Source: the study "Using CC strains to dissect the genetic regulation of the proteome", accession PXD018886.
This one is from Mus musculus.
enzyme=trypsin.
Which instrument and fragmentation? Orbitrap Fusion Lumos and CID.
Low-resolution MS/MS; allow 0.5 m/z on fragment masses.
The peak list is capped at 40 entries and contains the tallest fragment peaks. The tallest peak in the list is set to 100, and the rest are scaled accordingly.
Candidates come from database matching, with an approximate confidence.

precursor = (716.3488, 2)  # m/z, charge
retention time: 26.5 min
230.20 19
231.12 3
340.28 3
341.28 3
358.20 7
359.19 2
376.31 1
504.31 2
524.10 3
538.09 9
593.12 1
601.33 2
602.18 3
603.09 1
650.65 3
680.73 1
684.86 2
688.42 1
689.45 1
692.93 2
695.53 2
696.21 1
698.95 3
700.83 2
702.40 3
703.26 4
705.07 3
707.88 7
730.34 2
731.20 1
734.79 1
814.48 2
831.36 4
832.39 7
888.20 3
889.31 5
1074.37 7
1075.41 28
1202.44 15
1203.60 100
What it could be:
1. [TMT6plex]-C[Carbamidomethyl]VNVEGWQPN (0.99)
Modified residues: a TMT 6/10/11-plex tag on the N-terminus and carbamidomethylation on C1
Explained intensity: 24%
Cleavages seen: 5 of 9
Protein: Putative adenosylhomocysteinase 3 (Ahcyl2, Q68FL4)
Species: Mus musculus
Peptide ends: one end was not made by the enzyme
Order taken from the database: C1-V4, P9-N10
Interpreted peaks:
230.20 y2 +PN
358.20 y3 +Q
702.40 b4
831.36 b5 +E
888.20 b6 +G
1074.37 b7 +W
1202.44 b8 +Q
340.28 y3-H2O
359.19 y3 isotope